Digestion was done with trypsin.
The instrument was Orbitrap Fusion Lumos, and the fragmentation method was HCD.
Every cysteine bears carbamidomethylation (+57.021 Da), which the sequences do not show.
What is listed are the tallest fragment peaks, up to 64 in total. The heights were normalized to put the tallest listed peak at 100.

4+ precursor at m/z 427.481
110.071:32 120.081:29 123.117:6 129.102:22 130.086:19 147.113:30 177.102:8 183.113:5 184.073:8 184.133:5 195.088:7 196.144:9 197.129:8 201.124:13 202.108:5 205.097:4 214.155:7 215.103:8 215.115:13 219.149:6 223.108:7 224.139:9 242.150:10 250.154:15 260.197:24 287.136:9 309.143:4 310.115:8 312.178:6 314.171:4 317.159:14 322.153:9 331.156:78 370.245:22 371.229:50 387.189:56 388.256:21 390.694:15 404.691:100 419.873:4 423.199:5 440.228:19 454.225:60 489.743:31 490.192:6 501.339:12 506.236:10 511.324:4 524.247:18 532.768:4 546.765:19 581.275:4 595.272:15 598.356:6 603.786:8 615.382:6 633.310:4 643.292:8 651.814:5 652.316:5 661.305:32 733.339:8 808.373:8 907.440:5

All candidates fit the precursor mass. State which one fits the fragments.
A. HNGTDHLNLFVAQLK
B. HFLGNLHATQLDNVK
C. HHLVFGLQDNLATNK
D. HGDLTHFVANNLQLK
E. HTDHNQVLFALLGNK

D, sequence HGDLTHFVANNLQLK.

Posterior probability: 99%
Annotated peaks:
110.071 immonium H
120.081 immonium F
129.102 y1-H2O+
130.086 y1-NH3+
147.113 y1+
195.088 b2+
214.155 int LQ-CO
242.150 int LQ
260.197 y2+
310.115 b3+
322.153 b6-H2O++
331.156 b6++
370.245 y3-H2O+
371.229 y3-NH3+
387.189 int GDLT
388.256 y3+
404.691 b7++
423.199 b4+
454.225 b8++
489.743 b9++
501.339 y4+
506.236 b5-H2O+
524.247 b5+
546.765 b10++
595.272 b11-NH3++
598.356 y5-NH3+
603.786 b11++
615.382 y5+
633.310 a6+
643.292 b6-H2O+
651.814 b12-NH3++
652.316 b12-NH3++ isotope
661.305 b6+
808.373 b7+
907.440 b8+